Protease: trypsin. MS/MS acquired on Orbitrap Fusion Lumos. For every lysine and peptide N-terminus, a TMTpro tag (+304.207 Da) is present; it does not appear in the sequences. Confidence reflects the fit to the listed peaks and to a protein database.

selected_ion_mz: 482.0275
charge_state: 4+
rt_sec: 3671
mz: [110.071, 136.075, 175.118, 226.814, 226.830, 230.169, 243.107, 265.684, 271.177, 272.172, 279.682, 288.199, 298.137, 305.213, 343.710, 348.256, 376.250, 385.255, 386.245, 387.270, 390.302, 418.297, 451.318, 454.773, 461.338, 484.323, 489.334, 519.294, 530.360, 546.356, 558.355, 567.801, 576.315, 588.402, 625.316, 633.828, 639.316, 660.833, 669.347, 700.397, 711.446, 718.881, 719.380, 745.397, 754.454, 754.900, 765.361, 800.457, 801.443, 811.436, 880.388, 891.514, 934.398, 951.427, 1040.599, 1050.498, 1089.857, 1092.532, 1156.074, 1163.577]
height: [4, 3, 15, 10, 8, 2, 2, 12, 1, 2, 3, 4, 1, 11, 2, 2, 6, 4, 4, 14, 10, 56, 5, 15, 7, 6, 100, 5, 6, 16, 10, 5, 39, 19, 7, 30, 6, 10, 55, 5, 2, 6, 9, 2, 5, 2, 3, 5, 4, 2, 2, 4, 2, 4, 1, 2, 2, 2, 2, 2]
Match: LAVADNEHLRDVLR 0.99
Calculated mass: 1924.0815 Da; Precursor mass error: -0.3 ppm; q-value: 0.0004
Peaks accounted for: [(175.118, "y1+"), (288.199, "y2+"), (387.270, "y3+"), (386.245, "y6++"), (454.773, "y7++"), (519.294, "y8++"), (576.315, "y9++"), (633.828, "y10++"), (669.347, "y11++"), (718.881, "y12++"), (418.297, "b1+"), (489.334, "b2+"), (588.402, "b3+"), (271.177, "y2-NH3+"), (754.454, "y6-NH3+"), (891.514, "y7-NH3+"), (567.801, "y9-NH3++"), (625.316, "y10-NH3++"), (660.833, "y11-NH3++"), (745.397, "y13-H2O++"), (390.302, "a1+"), (461.338, "a2+"), (110.071, "H immonium"), (305.213, "tag ion"), (719.380, "y12++ isotope")]